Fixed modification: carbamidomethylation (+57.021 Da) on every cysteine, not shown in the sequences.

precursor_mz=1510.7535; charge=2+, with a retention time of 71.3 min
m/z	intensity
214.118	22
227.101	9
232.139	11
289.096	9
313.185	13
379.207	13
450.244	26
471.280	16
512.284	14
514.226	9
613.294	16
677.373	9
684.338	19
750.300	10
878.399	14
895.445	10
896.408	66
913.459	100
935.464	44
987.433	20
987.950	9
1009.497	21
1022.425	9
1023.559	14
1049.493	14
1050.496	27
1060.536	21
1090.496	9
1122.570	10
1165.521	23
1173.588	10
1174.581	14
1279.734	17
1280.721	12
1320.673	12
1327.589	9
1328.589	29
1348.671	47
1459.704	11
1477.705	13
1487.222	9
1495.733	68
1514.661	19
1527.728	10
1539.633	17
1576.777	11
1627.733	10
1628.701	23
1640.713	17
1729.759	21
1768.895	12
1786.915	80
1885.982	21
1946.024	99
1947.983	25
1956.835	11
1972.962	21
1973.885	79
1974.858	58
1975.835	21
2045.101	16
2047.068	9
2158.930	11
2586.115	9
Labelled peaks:
512.284,y4
684.338,y6
878.399,y8-H2O
896.408,y8
1009.497,y9
1022.425,b9
1122.570,y10
1348.671,y12
1459.704,y13-H2O
1477.705,y13
1576.777,y14
1768.895,y16-H2O
1786.915,y16
1885.982,y17
Proposed peptide: YASICQQNGIVPIVEPEILPDGDHDLK
Assignment confidence: strong
Modifications: only the fixed ones | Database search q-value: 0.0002 | Neutral mass: 3019.492 Da | Order not shown by the fragments: Y1-G9, P12-I13, P16-E17, P20-D21, G22-D23, H24-K27

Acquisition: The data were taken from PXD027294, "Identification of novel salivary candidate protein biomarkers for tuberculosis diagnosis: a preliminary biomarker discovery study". The sample was obtained from Homo sapiens. Sample details: material: saliva. Enzymatic digestion was performed using trypsin. For these measurements the instrument was Q Exactive and fragmentation was done by HCD.